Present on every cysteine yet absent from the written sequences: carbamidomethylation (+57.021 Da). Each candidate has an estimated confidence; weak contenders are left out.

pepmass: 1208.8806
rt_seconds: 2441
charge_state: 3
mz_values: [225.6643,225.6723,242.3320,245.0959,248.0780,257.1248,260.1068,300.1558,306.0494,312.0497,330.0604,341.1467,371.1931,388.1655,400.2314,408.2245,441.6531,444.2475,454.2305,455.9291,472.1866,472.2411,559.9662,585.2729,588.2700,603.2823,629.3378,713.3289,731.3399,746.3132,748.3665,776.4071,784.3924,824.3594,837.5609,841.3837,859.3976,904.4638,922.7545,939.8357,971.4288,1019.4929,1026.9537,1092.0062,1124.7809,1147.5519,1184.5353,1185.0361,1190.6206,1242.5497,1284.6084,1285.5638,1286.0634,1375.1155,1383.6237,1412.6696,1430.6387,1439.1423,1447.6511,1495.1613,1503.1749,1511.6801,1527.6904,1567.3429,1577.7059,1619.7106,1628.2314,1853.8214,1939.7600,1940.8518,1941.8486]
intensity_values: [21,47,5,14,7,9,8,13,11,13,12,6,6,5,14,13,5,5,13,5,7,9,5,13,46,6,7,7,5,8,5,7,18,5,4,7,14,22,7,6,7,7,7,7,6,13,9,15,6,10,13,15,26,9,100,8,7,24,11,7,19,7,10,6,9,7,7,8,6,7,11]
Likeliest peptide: LDAATMQQPVSDADLQSYYDQHQDQFTQPQR [toss-up]; LDAATMQQPVSDADIQSYYDQHQDQFTQPQR [toss-up]
The I/L forms fit the peaks equally well.
Ion assignments, assuming the first:
400.2314	y3
629.3378	y5
776.4071	y6
904.4638	y7
1019.4929	y8
1147.5519	y9
1284.6084	y10
1412.6696	y11
1527.6904	y12
1853.8214	y14
1940.8518	y15
1184.5353	y19^2
1285.5638	y21^2
1383.6237	y23^2
1447.6511	y24^2
1511.6801	y25^2
300.1558	b3
371.1931	b4
472.2411	b5
603.2823	b6
731.3399	b7
859.3976	b8
1375.1155	y23-NH3^2
1439.1423	y24-NH3^2
1503.1749	y25-NH3^2
454.2305	b5-H2O
585.2729	b6-H2O
713.3289	b7-H2O
841.3837	b8-H2O
444.2475	a5
257.1248	int QQ
260.1068	int MQ
388.1655	int MQQ
1185.0361	y19^2 M+1
1286.0634	y21^2 M+1
1941.8486	y15 M+1

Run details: Peptides were produced with trypsin as the protease. Peptides were fragmented with HCD and the spectra were recorded on Orbitrap Exploris 480.